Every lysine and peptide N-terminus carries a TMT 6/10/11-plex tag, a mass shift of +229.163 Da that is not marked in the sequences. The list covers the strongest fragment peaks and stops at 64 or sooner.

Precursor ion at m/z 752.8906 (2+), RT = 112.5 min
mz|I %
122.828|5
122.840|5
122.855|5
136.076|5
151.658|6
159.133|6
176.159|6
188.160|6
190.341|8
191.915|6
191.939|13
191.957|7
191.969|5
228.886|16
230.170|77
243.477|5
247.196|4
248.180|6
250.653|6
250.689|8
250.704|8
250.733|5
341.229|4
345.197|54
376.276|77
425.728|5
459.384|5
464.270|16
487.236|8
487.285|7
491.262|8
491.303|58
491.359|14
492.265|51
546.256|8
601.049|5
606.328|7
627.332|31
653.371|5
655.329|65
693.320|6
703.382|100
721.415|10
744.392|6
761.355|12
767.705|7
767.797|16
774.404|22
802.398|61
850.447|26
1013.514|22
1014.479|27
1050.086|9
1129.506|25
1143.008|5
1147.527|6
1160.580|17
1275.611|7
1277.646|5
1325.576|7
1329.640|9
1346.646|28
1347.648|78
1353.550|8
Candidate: DFYFPDDK, confident
Modifications: only the fixed ones
Mass error: +1.0 ppm
Matched intensity: 64%
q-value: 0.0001
Protein match: ABC transporter ATP-binding protein (BWR10_07820, A0A179XRN4)
Organism: Lacticaseibacillus rhamnosus
Neutral mass: 1503.767 Da
Peak labels:
m/z 376.276: y1
m/z 491.303: y2
m/z 606.328: y3
m/z 703.382: y4
m/z 850.447: y5
m/z 425.728: y5(2+)
m/z 1013.514: y6
m/z 1160.580: y7
m/z 345.197: b1
m/z 492.265: b2
m/z 655.329: b3
m/z 802.398: b4
m/z 1014.479: b6
m/z 1129.506: b7
m/z 464.270: a2
m/z 627.332: a3
m/z 774.404: a4
m/z 136.076: Y immonium
m/z 230.170: cleaved tag

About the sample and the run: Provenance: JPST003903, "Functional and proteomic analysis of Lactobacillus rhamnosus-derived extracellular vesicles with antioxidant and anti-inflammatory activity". Sample origin: Lacticaseibacillus rhamnosus. Sample details: strain: BS-Pro-8 (KCTC 15876BP); material: bacterial vesicles (extracellular vesicles and cell-derived vesicles, pooled); method: TMT 6-plex, nano-LC C18, Orbitrap Exploris 480; tmt channels: extracellular vesicles and cell-derived vesicles. Enzyme used for proteolysis: trypsin. The experiment used HCD for fragmentation.